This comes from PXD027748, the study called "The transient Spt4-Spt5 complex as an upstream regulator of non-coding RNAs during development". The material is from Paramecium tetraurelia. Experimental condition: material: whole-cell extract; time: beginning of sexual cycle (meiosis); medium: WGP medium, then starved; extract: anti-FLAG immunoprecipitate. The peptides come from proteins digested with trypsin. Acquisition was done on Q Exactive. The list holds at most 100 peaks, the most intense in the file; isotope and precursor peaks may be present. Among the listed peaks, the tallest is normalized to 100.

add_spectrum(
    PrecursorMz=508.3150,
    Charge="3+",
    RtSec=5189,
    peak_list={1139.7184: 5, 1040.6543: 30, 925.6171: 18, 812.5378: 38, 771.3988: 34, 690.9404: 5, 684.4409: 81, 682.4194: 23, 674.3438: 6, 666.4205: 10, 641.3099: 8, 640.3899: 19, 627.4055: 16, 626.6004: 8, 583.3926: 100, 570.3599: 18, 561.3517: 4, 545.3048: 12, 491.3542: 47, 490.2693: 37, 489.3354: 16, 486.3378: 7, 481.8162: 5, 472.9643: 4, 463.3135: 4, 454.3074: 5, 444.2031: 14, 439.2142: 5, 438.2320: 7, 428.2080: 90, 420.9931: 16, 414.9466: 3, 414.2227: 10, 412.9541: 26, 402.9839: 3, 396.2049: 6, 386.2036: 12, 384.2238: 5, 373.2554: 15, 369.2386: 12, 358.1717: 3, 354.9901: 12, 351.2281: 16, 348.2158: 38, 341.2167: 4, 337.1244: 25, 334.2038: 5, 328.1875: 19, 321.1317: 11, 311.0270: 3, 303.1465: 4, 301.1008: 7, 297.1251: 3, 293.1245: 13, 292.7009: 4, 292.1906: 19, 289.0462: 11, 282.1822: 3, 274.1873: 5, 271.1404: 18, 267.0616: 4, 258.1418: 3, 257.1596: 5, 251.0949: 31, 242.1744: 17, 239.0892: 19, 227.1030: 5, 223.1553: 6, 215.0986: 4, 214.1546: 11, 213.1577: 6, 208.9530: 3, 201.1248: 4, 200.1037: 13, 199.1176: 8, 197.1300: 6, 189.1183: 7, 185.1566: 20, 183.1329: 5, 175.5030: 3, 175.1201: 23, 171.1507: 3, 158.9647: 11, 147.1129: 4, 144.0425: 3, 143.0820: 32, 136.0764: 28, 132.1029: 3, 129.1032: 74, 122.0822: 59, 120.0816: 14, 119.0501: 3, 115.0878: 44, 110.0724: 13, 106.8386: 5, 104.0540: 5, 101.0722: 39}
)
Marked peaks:
- 175.1201: y1
- 274.1873: y2
- 373.2554: y3
- 486.3378: y4
- 583.3926: y5
- 684.4409: y6
- 812.5378: y7
- 925.6171: y8
- 463.3135: y8²⁺
- 1040.6543: y9
- 1139.7184: y10
- 570.3599: y10²⁺
- 690.9404: y12²⁺
- 143.0820: b2
- 271.1404: b3
- 384.2238: b4
- 257.1596: y2-NH3
- 666.4205: y6-H2O
- 454.3074: y8-H2O²⁺
- 561.3517: y10-H2O²⁺
- 682.4194: y12-NH3²⁺
- 115.0878: a2
- 328.1875: internal-LVD
- 341.2167: internal-QLV
- 101.0722: Imm-Q
Shortlist:
1. AAQLVDLKTPLVVR, 99%
Modified residues: none; Formula: C69H123N19O19; Calculated mass: 1521.9243 Da; Mass error: -0.7 ppm; Explained intensity: 36%; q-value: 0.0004; Observed mass: 1521.923 Da; Residues whose order the peaks leave open: none